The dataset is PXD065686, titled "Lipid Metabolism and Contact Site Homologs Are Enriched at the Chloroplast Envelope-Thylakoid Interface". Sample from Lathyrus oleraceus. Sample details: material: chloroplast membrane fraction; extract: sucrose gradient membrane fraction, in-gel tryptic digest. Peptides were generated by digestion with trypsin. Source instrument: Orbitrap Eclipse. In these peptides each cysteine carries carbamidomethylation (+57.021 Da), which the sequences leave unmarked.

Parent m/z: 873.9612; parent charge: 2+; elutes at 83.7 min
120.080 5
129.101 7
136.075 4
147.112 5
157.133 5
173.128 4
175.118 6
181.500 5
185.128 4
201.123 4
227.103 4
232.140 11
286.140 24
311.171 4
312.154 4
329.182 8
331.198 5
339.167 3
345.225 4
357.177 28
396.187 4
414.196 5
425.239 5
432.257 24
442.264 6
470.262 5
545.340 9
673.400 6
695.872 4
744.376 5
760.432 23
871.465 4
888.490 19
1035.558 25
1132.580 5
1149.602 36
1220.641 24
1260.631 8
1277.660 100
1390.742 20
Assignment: GDLALGANFQSQISLGR
Assignment confidence: confident
Could also be: n/a
Chemical formula: C75H123N23O25
Error: +1.0 ppm
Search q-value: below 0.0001
Precursor neutral mass: 1745.908 Da
Fragment matches: 120.080 immonium F | 157.133 int. LA-CO | 173.128 int. IS-CO | 175.118 y(1) | 185.128 int. LA | 201.123 int. IS | 232.140 y(2) | 286.140 b(3) | 329.182 a(4) | 339.167 b(4)-H2O | 345.225 y(3) | 357.177 b(4) | 432.257 y(4) | 442.264 a(5) | 470.262 b(5) | 545.340 y(5) | 673.400 y(6) | 695.872 y(13)++ | 760.432 y(7) | 871.465 y(8)-NH3 | 888.490 y(8) | 1035.558 y(9) | 1132.580 y(10)-NH3 | 1149.602 y(10) | 1220.641 y(11) | 1260.631 y(12)-NH3 | 1277.660 y(12) | 1390.742 y(13)